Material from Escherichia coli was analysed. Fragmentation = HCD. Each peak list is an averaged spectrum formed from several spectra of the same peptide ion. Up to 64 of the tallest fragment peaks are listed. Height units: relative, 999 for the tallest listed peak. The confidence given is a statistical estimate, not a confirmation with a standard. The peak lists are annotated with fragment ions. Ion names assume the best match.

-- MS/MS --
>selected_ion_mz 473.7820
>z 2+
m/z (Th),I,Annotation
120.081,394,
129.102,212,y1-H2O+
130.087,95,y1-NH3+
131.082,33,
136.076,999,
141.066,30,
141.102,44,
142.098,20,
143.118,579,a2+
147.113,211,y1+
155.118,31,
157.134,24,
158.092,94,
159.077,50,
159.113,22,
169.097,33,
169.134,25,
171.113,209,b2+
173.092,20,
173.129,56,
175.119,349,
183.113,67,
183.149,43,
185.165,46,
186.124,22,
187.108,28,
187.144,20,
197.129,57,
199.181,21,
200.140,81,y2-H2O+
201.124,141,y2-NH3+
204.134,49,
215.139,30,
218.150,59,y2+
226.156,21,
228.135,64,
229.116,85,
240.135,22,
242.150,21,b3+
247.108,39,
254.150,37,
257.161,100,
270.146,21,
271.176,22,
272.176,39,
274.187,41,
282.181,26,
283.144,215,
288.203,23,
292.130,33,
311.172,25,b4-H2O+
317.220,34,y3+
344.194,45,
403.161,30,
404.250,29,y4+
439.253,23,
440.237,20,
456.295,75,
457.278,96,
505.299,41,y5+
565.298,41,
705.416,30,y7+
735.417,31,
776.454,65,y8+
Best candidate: AVASLTSVAK
ID confidence: very strong, 99%
Alternative assignments: none found
Molecular formula: C41H75N11O14; Theoretical neutral mass: 945.5495 Da; Intensity explained: 33%; Backbone bonds with an ion: 7 of 9